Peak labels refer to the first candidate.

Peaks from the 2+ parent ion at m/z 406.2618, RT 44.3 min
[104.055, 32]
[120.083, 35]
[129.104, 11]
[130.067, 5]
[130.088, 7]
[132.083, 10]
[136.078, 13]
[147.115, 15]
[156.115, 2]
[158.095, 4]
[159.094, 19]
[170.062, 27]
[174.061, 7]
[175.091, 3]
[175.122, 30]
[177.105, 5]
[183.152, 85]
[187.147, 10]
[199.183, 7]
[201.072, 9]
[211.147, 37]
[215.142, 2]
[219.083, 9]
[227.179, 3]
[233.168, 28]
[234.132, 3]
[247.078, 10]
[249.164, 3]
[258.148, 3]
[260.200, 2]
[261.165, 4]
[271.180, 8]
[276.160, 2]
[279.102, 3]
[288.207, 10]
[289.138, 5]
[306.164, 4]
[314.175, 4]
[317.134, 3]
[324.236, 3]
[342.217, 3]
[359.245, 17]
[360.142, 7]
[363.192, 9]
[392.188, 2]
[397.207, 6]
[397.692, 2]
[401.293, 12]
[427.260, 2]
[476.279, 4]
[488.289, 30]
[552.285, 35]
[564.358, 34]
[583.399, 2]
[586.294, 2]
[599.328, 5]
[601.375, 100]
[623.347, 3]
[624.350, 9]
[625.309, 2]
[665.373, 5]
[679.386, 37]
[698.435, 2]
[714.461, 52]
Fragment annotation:
175.122 → y1 +R
288.207 → y2 +I
359.245 → y3 +A
488.289 → y4 +E
601.375 → y5 +L
714.461 → y6 +L
211.147 → b2 +PL
324.236 → b3 +L
158.095 → y1-NH3
271.180 → y2-NH3
342.217 → y3-NH3
183.152 → a2
199.183 → internal LL-CO
227.179 → internal LL
314.175 → internal LEA
427.260 → internal LLEA
Peptide candidates:
1) PLLEAIR - 99%
PTMs: none
Calculated monoisotopic mass: 810.4963 Da
Precursor mass error: +15.6 ppm
Share of listed intensity explained: 46%
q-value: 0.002
Observed mass: 810.509 Da

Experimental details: Sample details: material: bacterial cells; medium: meat simulation medium; time: exponential growth phase. Peptides were generated by digestion with trypsin. The instrument in this experiment was Q Exactive HF-X; ions were fragmented by HCD.